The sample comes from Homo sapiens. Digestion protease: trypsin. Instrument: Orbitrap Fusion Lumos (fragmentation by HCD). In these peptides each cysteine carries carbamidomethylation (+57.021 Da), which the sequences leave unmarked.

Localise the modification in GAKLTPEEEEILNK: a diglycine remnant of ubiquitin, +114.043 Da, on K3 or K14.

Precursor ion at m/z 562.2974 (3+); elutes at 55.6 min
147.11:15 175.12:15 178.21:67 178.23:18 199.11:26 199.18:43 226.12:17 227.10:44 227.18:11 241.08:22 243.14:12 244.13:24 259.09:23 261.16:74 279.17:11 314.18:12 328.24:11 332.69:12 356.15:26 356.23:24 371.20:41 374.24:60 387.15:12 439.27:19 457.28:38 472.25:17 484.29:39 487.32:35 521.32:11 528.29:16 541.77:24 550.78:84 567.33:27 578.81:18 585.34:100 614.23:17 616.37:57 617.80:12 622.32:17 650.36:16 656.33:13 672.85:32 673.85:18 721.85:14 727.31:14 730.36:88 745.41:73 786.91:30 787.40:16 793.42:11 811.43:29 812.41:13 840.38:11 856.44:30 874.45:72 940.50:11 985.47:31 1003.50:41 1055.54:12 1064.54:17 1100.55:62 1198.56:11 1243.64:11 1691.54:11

The position is K3, as in GAK(+114.04)LTPEEEEILNK. K3 accounts for y(9)^2 at 550.78, b(5) at 585.34 and y(6) at 745.41, which K14 cannot do.

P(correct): 99%
Ions assigned:
ion	m/z
y(1)	147.11
y(2)	261.16
y(3)	374.24
y(4)	487.32
y(5)	616.37
y(6)	745.41
y(7)	874.45
y(8)	1003.50
y(9)	1100.55
y(9)^2	550.78
b(3)	371.20
b(4)	484.29
b(5)	585.34
b(7)	811.43
b(10)	1198.56
b(11)^2	656.33
y(2)-18	243.14
y(2)-17	244.13
y(3)-18	356.23
y(7)-18	856.44
y(9)-18^2	541.77
b(5)-18	567.33
b(6)-18^2	332.69
b(7)-18	793.42
int(TP)	199.11
int(IL-28)	199.18
int(PE)	227.10
int(IL)	227.18
int(EE-18)	241.08
int(EE)	259.09
int(AK(+114.04))	314.18
int(PEE)	356.15
int(K(+114.04)LT)	457.28
int(PEEEE)	614.23